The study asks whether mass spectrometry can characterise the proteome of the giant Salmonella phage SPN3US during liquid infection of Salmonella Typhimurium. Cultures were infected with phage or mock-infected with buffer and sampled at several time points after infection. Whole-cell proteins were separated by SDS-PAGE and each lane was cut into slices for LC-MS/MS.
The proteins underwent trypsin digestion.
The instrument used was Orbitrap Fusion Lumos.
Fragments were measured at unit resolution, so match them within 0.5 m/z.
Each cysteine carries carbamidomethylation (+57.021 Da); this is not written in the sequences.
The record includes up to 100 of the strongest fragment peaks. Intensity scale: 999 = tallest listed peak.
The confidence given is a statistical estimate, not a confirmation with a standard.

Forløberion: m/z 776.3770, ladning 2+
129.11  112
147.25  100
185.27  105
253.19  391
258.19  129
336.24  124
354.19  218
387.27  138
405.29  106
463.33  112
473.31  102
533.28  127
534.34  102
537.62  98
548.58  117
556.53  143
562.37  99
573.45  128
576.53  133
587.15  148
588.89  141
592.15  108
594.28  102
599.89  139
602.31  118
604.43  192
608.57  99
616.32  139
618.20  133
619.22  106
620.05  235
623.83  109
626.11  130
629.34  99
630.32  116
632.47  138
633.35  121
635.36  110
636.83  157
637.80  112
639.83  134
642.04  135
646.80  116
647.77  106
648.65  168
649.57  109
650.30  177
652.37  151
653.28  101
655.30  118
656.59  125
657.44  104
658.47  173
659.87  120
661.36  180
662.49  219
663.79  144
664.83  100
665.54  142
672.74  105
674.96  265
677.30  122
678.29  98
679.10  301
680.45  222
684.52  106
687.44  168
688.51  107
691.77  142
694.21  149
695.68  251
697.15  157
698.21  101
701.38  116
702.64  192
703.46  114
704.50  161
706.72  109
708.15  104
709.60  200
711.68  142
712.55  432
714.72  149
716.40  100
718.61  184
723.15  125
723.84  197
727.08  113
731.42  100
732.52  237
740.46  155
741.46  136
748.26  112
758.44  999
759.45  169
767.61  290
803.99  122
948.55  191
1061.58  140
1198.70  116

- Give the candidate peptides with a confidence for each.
    DHTHLATNKEEEK | almost certain, 99%

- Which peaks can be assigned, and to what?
  y1 (147.25), b2 (253.19), b3-H2O (336.24), b3 (354.19), y3 (405.29), a4 (463.33), b4-H2O (473.31), b5 (604.43), y5 (662.49), b7-H2O (758.44), b7-H2O+i (759.45), precursor-H2O^2 (767.61), y8 (948.55), y9 (1061.58), y10 (1198.70)

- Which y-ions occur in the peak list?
  y1, y3, y5, y8, y9 and y10.

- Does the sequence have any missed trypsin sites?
  Cleavage was missed after K9, for a total of 1.

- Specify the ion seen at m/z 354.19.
  That's b3 at m/z 354.19, in other words the first 3 residues (DHT), charge 1+.

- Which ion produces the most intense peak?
  m/z 758.44 is b7-H2O: the first 7 residues (DHTHLAT), charge 1+ after loss of water.